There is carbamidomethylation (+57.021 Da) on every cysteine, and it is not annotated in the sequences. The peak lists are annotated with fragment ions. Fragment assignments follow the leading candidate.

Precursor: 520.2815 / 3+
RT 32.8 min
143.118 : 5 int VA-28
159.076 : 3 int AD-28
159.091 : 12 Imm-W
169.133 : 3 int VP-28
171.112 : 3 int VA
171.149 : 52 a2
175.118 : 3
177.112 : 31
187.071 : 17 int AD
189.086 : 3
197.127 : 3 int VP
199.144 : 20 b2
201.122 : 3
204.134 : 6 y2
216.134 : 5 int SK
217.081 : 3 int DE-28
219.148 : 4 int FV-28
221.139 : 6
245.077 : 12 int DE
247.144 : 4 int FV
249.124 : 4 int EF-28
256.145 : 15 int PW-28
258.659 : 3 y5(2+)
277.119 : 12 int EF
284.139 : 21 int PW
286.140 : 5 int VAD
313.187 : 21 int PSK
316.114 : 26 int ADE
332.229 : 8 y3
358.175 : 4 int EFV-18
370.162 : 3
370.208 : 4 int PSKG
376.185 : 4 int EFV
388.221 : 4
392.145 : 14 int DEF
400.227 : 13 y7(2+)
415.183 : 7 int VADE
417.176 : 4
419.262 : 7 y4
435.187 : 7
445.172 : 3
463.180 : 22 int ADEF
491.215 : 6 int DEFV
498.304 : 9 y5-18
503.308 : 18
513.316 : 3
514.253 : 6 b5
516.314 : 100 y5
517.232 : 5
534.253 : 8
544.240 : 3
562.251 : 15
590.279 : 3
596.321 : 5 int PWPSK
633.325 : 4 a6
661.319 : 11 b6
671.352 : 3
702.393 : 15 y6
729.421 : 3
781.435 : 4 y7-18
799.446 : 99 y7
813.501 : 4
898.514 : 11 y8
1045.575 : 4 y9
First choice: VVADEFVPWPSKGK
ID confidence: firm, 99%
Intensity explained: 82%; Measured neutral mass: 1557.823 Da; Stretches of unproven order: A3-E5, G13-K14

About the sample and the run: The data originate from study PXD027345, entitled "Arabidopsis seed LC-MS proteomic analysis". The material is from Arabidopsis thaliana. Recorded for this sample: strain: Columbia-0; material: germinating seeds; genotype: wild type; extract: total protein, chloroform/methanol precipitation, tryptic digest. Proteins were proteolysed with trypsin. Instrument: Q Exactive HF, HCD.